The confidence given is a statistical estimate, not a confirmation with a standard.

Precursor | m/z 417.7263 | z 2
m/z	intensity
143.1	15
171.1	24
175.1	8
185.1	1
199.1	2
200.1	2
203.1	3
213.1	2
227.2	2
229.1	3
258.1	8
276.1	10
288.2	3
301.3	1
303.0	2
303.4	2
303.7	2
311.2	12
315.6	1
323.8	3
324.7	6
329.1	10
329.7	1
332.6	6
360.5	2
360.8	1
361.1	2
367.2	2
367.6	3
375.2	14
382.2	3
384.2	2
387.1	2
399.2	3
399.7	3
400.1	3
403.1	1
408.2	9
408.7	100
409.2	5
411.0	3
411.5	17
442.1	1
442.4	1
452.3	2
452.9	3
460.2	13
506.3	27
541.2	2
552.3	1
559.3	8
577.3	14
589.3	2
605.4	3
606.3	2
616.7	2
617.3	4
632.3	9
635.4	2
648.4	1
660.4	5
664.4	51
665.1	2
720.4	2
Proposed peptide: GLSAMVTR
Certainty: 99%
Modified residues: none | Molecular formula: C34H63N11O11S | Error: -5.8 ppm | Matched intensity: 70% | Bonds covered: 6 of 7 | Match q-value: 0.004 | Neutral mass: 833.438 Da
Fragment annotation: 408.7 is prec-H2O++, 664.4 is y6, 506.3 is y4, 171.1 is b2, 143.1 is a2, 577.3 is y5, 375.2 is y3, 460.2 is b5, 311.2 is b4-H2O, 276.1 is y2, 329.1 is b4, 632.3 is a7, 175.1 is y1, 559.3 is b6, 332.6 is y6++, 660.4 is b7

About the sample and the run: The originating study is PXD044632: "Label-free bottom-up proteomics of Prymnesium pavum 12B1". The sample was prepared from Prymnesium parvum. The sample: strain: 12B1; material: lyophilized cell pellet; extract: tryptic peptides (urea/SDS lysate). For digestion, trypsin was used. Instrument: Orbitrap Fusion, CID. The fragment scans are low resolution (about ±0.5 m/z).